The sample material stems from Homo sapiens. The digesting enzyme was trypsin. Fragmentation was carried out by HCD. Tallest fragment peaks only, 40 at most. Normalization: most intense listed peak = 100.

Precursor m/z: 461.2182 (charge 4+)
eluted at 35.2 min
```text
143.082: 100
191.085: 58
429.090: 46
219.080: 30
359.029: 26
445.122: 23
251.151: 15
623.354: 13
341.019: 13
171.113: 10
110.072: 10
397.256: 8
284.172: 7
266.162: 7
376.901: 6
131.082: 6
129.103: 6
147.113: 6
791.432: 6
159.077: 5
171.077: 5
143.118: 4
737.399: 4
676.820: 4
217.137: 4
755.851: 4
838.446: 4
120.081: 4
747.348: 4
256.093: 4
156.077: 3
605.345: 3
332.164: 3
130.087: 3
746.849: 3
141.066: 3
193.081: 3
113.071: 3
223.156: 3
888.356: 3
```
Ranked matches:
1. SMLGTDFN(deam)HTNPELHK [almost certain]
Mods: deamidation on N8 | Elemental formula: C79H120N22O27S | Monoisotopic mass: 1840.8414 Da | Error: +1.2 ppm | Protein: Inactive polypeptide N-acetylgalactosaminyltransferase-like protein 5 (GALNTL5, Q7Z4T8) | Protein's organism: Homo sapiens | Neutral mass: 1840.844 Da
Annotation: 147.11 y1, 284.17 y2, 397.26 y3, 623.35 y5, 737.40 y6, 838.45 y7, 676.82 y11²⁺, 755.85 y13²⁺, 219.08 b2, 332.16 b3, 129.10 y1-H2O, 130.09 y1-NH3, 266.16 y2-H2O, 605.35 y5-H2O, 746.85 y13-H2O²⁺, 747.35 y13-NH3²⁺, 191.09 a2, 110.07 imm. H, 120.08 imm. F